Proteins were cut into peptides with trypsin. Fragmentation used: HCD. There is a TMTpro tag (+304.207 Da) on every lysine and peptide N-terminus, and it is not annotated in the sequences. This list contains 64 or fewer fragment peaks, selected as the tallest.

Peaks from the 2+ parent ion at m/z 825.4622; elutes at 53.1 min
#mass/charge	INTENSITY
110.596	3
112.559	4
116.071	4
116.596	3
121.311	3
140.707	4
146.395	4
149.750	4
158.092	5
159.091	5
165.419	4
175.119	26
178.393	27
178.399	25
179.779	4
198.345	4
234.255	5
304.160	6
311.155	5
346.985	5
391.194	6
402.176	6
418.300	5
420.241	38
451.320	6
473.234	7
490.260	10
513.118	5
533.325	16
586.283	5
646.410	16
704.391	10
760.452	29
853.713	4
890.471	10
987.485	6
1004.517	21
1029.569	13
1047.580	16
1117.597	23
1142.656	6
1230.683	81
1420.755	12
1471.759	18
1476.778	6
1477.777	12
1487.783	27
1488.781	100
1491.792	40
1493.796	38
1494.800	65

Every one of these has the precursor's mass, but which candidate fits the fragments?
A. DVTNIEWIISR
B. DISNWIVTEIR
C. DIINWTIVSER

Select C (DIINWTIVSER).

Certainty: confident
Identified fragments:
ion	m/z
y1 +R	175.12
y2 +E	304.16
y3 +S	391.19
y4 +V	490.26
y6 +TI	704.39
y7 +W	890.47
y8 +N	1004.52
y9 +I	1117.60
y10 +I	1230.68
b1 +D	420.24
b2 +I	533.33
b3 +I	646.41
b4 +N	760.45
b6 +WT	1047.58
y1-NH3	158.09
y4-NH3	473.23
y8-NH3	987.49
b6-H2O	1029.57
b7-H2O	1142.66
int. NWT	402.18
Imm-W	159.09